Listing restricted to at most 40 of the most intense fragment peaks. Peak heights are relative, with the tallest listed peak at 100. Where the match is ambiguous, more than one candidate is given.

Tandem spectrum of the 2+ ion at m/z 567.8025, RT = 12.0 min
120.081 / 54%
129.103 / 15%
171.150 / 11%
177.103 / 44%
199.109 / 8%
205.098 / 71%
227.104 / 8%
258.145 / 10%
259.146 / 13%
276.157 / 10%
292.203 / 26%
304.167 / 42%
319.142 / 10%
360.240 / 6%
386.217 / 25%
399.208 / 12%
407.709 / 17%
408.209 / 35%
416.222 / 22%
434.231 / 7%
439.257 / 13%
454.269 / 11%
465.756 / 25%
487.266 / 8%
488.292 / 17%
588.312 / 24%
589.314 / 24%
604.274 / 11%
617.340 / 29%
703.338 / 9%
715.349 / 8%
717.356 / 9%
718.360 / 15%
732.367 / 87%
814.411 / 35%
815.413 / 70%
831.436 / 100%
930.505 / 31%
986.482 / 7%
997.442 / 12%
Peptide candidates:
* GFVVDEQGRK | 99%
Monoisotopic mass: 1133.5829 Da
Share of listed intensity explained: 60%
Bond coverage: 6 of 9
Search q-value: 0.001
Precursor neutral mass: 1133.590 Da
Order not shown by the fragments: G1-F2, G8-K10
Peak identities:
120.081 / 54% "Imm-F"
129.103 / 15% "y1-H2O"
171.150 / 11% "unassigned"
177.103 / 44% "a2"
199.109 / 8% "unassigned"
205.098 / 71% "b2"
227.104 / 8% "unassigned"
258.145 / 10% "unassigned"
259.146 / 13% "unassigned"
276.157 / 10% "unassigned"
292.203 / 26% "unassigned"
304.167 / 42% "b3"
319.142 / 10% "unassigned"
360.240 / 6% "y3"
386.217 / 25% "unassigned"
399.208 / 12% "unassigned"
407.709 / 17% "y7-NH3²⁺"
408.209 / 35% "unassigned"
416.222 / 22% "y7²⁺"
434.231 / 7% "unassigned"
439.257 / 13% "unassigned"
454.269 / 11% "unassigned"
465.756 / 25% "y8²⁺"
487.266 / 8% "unassigned"
488.292 / 17% "y4"
588.312 / 24% "unassigned"
589.314 / 24% "unassigned"
604.274 / 11% "unassigned"
617.340 / 29% "y5"
703.338 / 9% "unassigned"
715.349 / 8% "unassigned"
717.356 / 9% "unassigned"
718.360 / 15% "unassigned"
732.367 / 87% "y6"
814.411 / 35% "y7-NH3"
815.413 / 70% "unassigned"
831.436 / 100% "y7"
930.505 / 31% "y8"
986.482 / 7% "unassigned"
997.442 / 12% "unassigned"

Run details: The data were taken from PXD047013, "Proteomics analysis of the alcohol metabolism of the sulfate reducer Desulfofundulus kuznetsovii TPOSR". Organism(s): Desulfofundulus sp. TPOSR. Recorded for this sample: strain: TPOSR (DSM 110707); genome: GCF_011393055.1; material: cells; time: mid-exponential phase. enzyme=trypsin. Recorded with HCD fragmentation (instrument: Orbitrap Exploris 480).